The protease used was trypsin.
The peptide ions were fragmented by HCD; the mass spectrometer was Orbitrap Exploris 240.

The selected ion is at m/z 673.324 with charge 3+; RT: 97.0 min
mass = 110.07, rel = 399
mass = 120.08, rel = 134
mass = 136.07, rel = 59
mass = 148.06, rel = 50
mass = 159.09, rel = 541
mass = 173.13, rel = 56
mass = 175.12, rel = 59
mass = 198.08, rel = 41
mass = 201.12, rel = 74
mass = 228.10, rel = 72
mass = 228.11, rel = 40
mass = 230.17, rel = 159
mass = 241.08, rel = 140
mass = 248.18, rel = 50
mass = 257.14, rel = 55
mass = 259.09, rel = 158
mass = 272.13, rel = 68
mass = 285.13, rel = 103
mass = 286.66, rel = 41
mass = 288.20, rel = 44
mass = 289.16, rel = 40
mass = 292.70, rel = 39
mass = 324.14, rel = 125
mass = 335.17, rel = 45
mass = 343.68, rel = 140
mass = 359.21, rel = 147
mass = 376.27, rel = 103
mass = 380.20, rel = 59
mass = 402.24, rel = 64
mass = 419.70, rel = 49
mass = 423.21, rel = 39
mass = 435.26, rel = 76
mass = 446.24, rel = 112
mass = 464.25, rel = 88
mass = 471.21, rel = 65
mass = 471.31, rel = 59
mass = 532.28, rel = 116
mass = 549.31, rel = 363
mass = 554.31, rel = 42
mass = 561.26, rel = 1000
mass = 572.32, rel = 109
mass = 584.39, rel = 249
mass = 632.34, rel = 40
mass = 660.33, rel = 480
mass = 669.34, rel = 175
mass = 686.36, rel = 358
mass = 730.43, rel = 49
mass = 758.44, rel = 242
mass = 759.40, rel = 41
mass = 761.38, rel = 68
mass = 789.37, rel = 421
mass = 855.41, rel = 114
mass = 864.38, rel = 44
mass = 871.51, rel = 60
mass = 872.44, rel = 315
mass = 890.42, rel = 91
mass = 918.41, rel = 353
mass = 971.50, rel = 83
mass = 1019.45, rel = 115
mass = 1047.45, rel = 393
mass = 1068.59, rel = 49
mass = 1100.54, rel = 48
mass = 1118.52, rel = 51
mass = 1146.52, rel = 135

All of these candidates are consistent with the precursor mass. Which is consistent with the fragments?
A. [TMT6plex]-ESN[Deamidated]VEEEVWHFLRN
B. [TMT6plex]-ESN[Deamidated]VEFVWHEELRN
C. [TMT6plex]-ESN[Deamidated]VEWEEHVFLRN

Candidate A, [TMT6plex]-ESN[Deamidated]VEEEVWHFLRN.

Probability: 99%
Fragment ions: y2 +RN (289.16), y3 +L (402.24), y4 +F (549.31), y5 +H (686.36), y5^2 (343.68), y6 +W (872.44), y7 +V (971.50), y8 +E (1100.54), b1 +[TMT6plex]-E (359.21), b2 +S (446.24), b3 +N[Deamidated] (561.26), b4 +V (660.33), b5 +E (789.37), b6 +E (918.41), b7 +E (1047.45), b8 +V (1146.52), y2-17 (272.13), y4-17 (532.28), y5-17 (669.34), y5-17^2 (335.17), y6-17 (855.41), a4 (632.34), a5 (761.38), a6 (890.42), a7 (1019.45), a8 (1118.52), int EE-18 (241.08), int HF-28 (257.14), int EE (259.09), int HF (285.13), int WH (324.14), int VWH (423.21), int WHF (471.21), int HFLR (554.31), H immonium (110.07), F immonium (120.08), W immonium (159.09), intact tag (230.17)